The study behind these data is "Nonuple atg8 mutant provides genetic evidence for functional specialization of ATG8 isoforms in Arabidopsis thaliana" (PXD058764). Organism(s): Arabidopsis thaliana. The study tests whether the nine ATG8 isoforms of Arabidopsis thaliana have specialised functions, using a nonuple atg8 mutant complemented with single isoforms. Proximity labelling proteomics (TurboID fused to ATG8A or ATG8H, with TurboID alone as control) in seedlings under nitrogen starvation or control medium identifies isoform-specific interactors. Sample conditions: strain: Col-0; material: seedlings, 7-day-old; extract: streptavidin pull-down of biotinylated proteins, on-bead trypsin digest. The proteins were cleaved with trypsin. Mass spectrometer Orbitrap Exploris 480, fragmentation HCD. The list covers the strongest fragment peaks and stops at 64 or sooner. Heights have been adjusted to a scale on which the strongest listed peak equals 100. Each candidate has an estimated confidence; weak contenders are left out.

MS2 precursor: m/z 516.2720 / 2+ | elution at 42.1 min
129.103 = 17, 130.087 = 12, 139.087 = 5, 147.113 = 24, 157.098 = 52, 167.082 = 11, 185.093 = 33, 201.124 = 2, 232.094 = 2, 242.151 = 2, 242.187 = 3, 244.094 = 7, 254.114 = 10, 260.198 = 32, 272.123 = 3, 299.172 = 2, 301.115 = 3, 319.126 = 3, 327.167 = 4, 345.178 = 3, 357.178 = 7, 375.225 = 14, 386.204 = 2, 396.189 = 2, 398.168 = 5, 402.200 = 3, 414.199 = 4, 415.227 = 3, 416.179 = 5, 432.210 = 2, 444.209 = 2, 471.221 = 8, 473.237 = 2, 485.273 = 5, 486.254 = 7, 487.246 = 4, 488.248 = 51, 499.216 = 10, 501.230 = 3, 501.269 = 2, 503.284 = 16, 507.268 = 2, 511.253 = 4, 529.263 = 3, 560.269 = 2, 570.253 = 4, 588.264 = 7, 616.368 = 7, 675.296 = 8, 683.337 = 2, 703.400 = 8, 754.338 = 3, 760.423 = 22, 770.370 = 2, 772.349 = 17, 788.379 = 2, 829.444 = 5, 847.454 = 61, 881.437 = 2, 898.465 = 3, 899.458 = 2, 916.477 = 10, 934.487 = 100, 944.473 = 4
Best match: PSSGSIQDLK [99%]
Modified residues: none
Chemical formula: C43H74N12O17
Monoisotopic mass: 1030.5295 Da
Error: -0.0 ppm
Matched intensity: 79%
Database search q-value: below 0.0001
Termini: one end was not made by the enzyme
Order not fixed by the main ion series: none
Explained peaks:
  129.103 y_1-H2O
  130.087 y_1-NH3
  147.113 y_1
  157.098 a_2
  167.082 b_2-H2O
  185.093 b_2
  201.124 internal SI
  232.094 internal SSG
  242.151 internal IQ
  242.187 y_2-H2O
  244.094 internal QD
  254.114 b_3-H2O
  260.198 y_2
  272.123 b_3
  319.126 internal SSGS
  345.178 internal SGSI
  357.178 internal IQD
  375.225 y_3
  386.204 internal GSIQ
  398.168 b_5-H2O
  415.227 y_8-H2O^2
  416.179 b_5
  444.209 internal SIQD
  485.273 y_4-H2O
  486.254 y_4-NH3
  501.269 a_6
  503.284 y_4
  507.268 parent-H2O^2
  511.253 b_6-H2O
  529.263 b_6
  616.368 y_5
  703.400 y_6
  754.338 b_8-H2O
  760.423 y_7
  772.349 b_8
  829.444 y_8-H2O
  847.454 y_8
  916.477 y_9-H2O
  934.487 y_9